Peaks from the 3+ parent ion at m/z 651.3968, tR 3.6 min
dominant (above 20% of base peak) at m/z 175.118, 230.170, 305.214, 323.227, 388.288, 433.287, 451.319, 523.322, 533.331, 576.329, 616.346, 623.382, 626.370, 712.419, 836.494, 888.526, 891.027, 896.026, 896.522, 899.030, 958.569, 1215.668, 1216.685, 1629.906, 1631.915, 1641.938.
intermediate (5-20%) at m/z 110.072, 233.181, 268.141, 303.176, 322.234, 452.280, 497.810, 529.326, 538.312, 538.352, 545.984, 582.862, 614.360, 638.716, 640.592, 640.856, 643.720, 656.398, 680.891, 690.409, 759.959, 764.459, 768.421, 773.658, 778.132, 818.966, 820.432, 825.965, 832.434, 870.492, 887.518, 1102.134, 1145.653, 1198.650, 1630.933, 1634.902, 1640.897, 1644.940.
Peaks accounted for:
ion	m/z
y1 +R	175.118
y2 +Q	303.176
y8	887.518
y9 +A	958.569
y11 +QE	1215.668
b2^2 +[TMTpro]-K[TMTpro]Q	433.287
b3^2 +E	497.810
b4^2 +A	533.331
b5^2 +V	582.862
b6^2 +S	626.370
b8^2 +AT	712.419
y8-17	870.492
y11-17	1198.650
b9-18^2	759.959
tag ion	305.214
Candidate: [TMTpro]-K[TMTpro]QEAVSATIIQR
Certainty: confident
Next best: none
PTMs: a TMTpro tag on the N-terminus and a TMTpro tag on K1
Calculated monoisotopic mass: 1951.1712 Da
Precursor mass error: -1.3 ppm
Backbone bonds with an ion: 9 of 11
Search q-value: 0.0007
From protein: Sodium channel protein type 7 subunit alpha (SCN7A, Q01118)
Residues: 1623-1634

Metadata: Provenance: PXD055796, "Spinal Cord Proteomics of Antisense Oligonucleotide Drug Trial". Sample species: Homo sapiens. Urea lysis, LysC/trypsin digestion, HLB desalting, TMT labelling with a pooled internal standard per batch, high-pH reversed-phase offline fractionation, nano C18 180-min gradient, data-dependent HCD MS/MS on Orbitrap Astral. The peptides come from proteins digested with trypsin. Setup: Orbitrap Astral, HCD.